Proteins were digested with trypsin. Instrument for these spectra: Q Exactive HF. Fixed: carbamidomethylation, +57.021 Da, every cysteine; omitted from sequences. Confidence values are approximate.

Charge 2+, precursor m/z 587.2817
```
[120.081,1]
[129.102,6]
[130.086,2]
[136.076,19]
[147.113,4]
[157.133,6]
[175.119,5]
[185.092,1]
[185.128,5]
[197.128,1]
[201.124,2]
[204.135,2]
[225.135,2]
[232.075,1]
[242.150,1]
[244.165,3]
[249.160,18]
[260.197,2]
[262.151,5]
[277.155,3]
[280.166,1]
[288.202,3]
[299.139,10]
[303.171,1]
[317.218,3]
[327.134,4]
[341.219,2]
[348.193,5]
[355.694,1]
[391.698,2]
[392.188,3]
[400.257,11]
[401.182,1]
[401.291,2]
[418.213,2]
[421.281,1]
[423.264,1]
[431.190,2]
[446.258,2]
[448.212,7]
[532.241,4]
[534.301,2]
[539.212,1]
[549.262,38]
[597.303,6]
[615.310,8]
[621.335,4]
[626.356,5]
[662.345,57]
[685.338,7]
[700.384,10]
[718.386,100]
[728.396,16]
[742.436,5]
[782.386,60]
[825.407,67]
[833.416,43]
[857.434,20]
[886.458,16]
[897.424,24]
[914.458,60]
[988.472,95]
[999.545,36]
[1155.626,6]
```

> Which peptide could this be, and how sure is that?
YIDPSYM[Oxidation]IR [confident, 98%]

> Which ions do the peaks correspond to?
immonium Y 136.08
y1 175.12
a2 249.16
b2 277.16
y2 288.20
y6++ 391.70
b3 392.19
y3-NH3 418.21
y4-CH4SO 534.30
y5-CH4SO 621.34
y5 685.34
y6-CH4SO 718.39
y6 782.39
y7-CH4SO 833.42
y7 897.42
Probably co-isolated: AIYYITGESR, charge 2, m/z 586.80; its peaks: b2 185.13, y2 262.15, b3 348.19, y4 448.21, y5 549.26, y6 662.35, y7 825.41, y8 988.47